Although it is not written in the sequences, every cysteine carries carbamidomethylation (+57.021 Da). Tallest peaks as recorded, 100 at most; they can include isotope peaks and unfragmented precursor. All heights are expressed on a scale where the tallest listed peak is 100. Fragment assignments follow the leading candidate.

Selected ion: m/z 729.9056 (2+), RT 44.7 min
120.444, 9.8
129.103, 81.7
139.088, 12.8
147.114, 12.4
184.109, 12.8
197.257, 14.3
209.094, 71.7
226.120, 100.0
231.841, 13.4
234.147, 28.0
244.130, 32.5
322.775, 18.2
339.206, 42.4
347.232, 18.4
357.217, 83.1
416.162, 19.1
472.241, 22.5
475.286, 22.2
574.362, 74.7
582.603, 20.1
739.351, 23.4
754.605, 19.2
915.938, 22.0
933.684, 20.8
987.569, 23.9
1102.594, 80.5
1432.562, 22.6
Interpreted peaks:
147.114,y1 +K
234.147,y2 +S
347.232,y3 +L
475.286,y4 +Q
574.362,y5 +V
987.569,y8 +NWI
1102.594,y9 +N(deam)
244.130,b2 +DK
357.217,b3 +I
472.241,b4 +N(deam)
129.103,y1-18
226.120,b2-18
339.206,b3-18
416.162,int(N(deam)NW)
Best candidate: DKIN(deam)NWIVQLSK (confident)
Molecular formula: C66H107N17O20; Error: +6.0 ppm; Explained intensity: 70%; Precursor neutral mass: 1457.797 Da

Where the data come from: The sample under study is from Homo sapiens. Peptides were generated by digestion with trypsin. The peptide ions were fragmented by HCD.